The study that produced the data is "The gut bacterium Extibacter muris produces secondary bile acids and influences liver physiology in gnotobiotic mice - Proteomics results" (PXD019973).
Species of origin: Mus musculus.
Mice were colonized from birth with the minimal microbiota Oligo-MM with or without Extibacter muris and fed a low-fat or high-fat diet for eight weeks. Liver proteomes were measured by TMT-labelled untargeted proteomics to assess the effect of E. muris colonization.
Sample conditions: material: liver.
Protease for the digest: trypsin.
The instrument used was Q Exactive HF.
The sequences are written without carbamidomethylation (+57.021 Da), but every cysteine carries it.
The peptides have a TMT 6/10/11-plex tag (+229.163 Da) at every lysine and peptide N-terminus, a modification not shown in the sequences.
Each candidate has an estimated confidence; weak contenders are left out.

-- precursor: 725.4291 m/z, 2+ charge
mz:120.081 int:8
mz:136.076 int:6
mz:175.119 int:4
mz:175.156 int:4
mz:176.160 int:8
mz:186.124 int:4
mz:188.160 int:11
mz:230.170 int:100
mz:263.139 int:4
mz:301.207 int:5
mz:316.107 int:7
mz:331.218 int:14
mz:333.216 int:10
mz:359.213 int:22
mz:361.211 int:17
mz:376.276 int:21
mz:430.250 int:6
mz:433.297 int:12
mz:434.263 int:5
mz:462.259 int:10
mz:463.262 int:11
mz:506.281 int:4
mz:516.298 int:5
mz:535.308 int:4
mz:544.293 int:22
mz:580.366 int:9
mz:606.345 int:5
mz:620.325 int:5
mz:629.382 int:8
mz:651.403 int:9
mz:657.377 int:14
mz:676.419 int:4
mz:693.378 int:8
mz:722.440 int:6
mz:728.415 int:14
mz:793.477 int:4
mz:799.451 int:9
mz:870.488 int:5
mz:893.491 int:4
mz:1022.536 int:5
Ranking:
1. EANLAAAFGK, probability 99%
Mods: only the fixed ones
Bond coverage: 9 of 9
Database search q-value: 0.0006
Taxon: Mus musculus
Measured neutral mass: 1448.844 Da
Residues the ladder does not order: none
Fragment assignments: 230.170: whole tag, 544.293: b3, 359.213: b1, 376.276: y1, 331.218: a1, 728.415: b5, 657.377: b4, 433.297: y2, 651.403: y4, 580.366: y3, 799.451: b6, 629.382: a4, 120.081: imm F, 430.250: b2, 722.440: y5, 870.488: b7, 516.298: a3, 793.477: y6